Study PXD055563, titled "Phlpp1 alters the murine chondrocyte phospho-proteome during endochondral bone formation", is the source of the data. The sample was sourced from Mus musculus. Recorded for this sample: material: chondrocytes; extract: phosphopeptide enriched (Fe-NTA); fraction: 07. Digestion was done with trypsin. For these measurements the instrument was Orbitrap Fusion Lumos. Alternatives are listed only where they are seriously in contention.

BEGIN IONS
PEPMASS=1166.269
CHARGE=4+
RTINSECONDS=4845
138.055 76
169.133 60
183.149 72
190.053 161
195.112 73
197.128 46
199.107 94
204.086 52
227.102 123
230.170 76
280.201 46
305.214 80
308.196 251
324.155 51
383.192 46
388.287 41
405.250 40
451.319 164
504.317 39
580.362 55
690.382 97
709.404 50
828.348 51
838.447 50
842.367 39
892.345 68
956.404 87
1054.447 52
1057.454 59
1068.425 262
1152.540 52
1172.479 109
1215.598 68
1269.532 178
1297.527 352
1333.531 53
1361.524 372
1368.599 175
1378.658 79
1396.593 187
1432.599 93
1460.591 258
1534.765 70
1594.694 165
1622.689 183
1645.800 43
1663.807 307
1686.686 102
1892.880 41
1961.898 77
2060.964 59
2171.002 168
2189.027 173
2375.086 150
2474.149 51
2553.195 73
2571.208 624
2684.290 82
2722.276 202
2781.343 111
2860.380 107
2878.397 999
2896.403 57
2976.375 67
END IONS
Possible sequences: {"[+42.0106]-M[+15.9949]DTSENRPENEVPEPPLPVADQVS[+79.9663]NDERPEGGAEEEEK[+304.2071]": "99%"}
Theoretical neutral mass: 4661.0561 Da
Share of listed intensity explained: 73%
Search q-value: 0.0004
Organism: Mus musculus
Order taken from the database: D2-R7, P8-E11, P13-E14, P15-S24, N25-D26, P29-E34
Peak identities:
2878.397	y24-H3PO4
2571.208	y21-H3PO4
1361.524	b11
1297.527	b11-CH4SO
1663.807	y12
1460.591	b12
308.196	internal PPL
1396.593	b12-CH4SO
1622.689	b14-CH4SO
2189.027	y17-H3PO4
451.319	y1
190.053	b1
2375.086	y19-H3PO4
227.102	internal PE
2781.343	y23-H3PO4
1686.686	b14
199.107	internal PE-CO
1432.599	a12
2684.290	y22-H3PO4
305.214	tag ion
1378.658	y10
1961.898	y15-H3PO4
195.112	internal PP
1534.765	y11
892.345	b7
2976.375	y24
169.133	internal VP-CO
2060.964	y16-H3PO4
580.362	y2
1333.531	a11
1054.447	b9-CH4SO
828.348	b7-CH4SO
2474.149	y20-H3PO4
324.155	internal PEP
838.447	y4
709.404	y3
197.128	internal VP
383.192	internal PVAD
1645.800	y12-H2O
1892.880	y14
405.250	internal PPLP
504.317	internal PPLPV